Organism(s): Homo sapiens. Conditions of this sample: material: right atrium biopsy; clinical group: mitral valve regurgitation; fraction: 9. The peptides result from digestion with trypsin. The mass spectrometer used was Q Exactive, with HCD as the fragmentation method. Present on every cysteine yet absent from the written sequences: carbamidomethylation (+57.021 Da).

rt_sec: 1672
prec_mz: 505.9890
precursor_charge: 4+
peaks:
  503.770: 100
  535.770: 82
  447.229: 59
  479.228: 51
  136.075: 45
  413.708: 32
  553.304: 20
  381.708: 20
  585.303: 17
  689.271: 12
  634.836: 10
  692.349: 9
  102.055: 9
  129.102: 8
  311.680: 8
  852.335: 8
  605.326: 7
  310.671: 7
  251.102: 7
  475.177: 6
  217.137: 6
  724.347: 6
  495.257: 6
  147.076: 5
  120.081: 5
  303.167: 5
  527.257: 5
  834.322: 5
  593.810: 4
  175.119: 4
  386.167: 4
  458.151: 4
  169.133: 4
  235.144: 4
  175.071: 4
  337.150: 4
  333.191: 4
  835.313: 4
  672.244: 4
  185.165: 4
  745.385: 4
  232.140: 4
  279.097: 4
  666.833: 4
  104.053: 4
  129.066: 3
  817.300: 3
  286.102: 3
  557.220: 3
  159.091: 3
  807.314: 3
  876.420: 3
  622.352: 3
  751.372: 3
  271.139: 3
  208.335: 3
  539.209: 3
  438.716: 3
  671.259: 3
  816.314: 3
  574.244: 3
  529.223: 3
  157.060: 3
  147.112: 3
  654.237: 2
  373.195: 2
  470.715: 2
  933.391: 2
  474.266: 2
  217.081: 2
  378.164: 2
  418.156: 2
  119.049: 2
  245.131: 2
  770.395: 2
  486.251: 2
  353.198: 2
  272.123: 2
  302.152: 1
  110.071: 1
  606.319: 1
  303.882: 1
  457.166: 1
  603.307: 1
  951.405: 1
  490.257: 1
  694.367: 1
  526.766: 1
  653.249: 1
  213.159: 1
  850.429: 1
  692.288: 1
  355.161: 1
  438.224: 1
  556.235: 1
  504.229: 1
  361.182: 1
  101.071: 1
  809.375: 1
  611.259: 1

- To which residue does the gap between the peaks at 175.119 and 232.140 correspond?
  The step is 57.021; glycine (G) has residue mass 57.021 and matches it.

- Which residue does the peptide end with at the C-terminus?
  The residue is arginine (R).

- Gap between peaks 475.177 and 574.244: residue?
  gap=99.067; residue=valine (V); residue mass=99.068

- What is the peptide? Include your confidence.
  SSENGVDYVIMGM[Oxidation]PHRGR (98%)

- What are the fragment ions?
  175.119 y_1; 232.140 y_2; 622.352 y_5; 311.680 y_5^2; 413.708 y_7^2; 479.228 y_8^2; 535.770 y_9^2; 585.303 y_10^2; 666.833 y_11^2; 724.347 y_12^2; 175.071 b_2; 418.156 b_4; 475.177 b_5; 574.244 b_6; 689.271 b_7; 852.335 b_8; 951.405 b_9; 605.326 y_5-17; 303.167 y_5-17^2; 809.375 y_7-17; 381.708 y_7-64^2; 447.229 y_8-64^2; 470.715 y_8-17^2; 503.770 y_9-64^2; 527.257 y_9-17^2; 553.304 y_10-64^2; 634.836 y_11-64^2; 692.349 y_12-64^2; 157.060 b_2-18; 286.102 b_3-18; 457.166 b_5-18; 458.151 b_5-17; 556.235 b_6-18; 557.220 b_6-17; 671.259 b_7-18; 672.244 b_7-17; 834.322 b_8-18; 835.313 b_8-17; 933.391 b_9-18; 147.076 a_2; 185.165 internal-VI-28; 213.159 internal-VI; 217.081 internal-SE; 217.137 internal-IM-28; 245.131 internal-IM; 251.102 internal-DY-28; 271.139 internal-NGV; 272.123 internal-GVD; 279.097 internal-DY; 302.152 internal-IMG; 378.164 internal-VDY; 386.167 internal-NGVD; 102.055 Imm-E; 104.053 Imm-M; 110.071 Imm-H; 136.075 Imm-Y

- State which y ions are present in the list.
  y1, y2, y5, y7, y8, y9, y10, y11 and y12.

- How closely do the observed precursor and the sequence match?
  Taking 505.9886 as the calculated m/z, the error equals +0.7 ppm.

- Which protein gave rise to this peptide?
  2-oxoglutarate dehydrogenase complex component E1 (OGDH, Q02218), residues 297 to 314.